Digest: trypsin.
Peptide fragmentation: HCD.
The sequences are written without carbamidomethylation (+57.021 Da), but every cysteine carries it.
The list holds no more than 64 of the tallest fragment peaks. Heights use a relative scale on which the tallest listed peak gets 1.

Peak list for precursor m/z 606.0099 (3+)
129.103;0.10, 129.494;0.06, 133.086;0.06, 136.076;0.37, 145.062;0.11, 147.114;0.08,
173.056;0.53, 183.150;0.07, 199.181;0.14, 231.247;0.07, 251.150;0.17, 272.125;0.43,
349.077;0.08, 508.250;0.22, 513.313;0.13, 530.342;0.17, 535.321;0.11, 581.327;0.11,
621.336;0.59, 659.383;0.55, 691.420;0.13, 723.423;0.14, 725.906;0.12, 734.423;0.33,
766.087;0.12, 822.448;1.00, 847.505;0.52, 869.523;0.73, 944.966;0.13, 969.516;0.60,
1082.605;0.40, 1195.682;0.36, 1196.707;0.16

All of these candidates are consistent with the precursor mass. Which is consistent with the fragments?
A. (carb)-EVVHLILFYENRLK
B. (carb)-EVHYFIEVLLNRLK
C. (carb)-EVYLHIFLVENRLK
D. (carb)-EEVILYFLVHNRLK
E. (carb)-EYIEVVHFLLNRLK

Choice A ((carb)-EVVHLILFYENRLK).

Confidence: 99%
Annotated peaks:
822.448: y6
969.516: y7
621.336: b5
659.383: y5
173.056: b1
847.505: b7
272.125: b2
1082.605: y8
136.076: immonium Y
1195.682: y9
734.423: b6
508.250: b4
530.342: y4
251.150: HL internal
723.423: y11^2
513.313: y4-NH3
145.062: a1
129.103: y1-H2O
147.114: y1